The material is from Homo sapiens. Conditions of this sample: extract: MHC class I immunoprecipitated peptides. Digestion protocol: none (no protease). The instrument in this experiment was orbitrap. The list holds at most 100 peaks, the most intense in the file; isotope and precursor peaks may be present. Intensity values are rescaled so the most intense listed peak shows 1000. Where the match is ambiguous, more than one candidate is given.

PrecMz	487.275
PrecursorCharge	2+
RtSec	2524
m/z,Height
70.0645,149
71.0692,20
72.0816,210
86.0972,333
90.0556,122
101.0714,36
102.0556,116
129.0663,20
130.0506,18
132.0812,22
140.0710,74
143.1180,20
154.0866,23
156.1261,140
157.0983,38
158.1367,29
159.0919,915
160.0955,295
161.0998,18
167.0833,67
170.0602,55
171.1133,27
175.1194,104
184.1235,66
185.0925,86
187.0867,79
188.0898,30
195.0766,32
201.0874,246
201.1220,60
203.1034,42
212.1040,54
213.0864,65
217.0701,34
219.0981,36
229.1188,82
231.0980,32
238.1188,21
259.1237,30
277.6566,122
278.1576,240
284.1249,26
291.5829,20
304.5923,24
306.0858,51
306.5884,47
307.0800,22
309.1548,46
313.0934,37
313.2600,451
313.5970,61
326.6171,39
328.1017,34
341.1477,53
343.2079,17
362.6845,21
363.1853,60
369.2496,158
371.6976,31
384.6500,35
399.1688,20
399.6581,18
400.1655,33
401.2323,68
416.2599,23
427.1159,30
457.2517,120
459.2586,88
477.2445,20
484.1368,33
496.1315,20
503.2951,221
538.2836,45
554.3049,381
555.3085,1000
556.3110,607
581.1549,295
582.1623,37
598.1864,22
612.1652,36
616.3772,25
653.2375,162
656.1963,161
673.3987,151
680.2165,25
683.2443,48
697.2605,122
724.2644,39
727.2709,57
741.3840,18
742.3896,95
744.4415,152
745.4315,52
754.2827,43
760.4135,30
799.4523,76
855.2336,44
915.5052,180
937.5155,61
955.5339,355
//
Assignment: QTAGLSLQR
How sure: good
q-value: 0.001 | Protein match: EPM2A-interacting protein 1 (EPM2AIP1, Q7L775) | Protein positions: 232-240 | Neutral mass: 972.535 Da | Order taken from the database: Q1-T2, L7-Q8
Marked peaks: 86.0972 = imm(L/I) | 101.0714 = a1 | 175.1194 = y1 | 212.1040 = b2-H2O | 213.0864 = b2-NH3 | 284.1249 = b3-NH3 | 341.1477 = b4-NH3 | 416.2599 = y3 | 503.2951 = y4 | 616.3772 = y5 | 673.3987 = y6 | 744.4415 = y7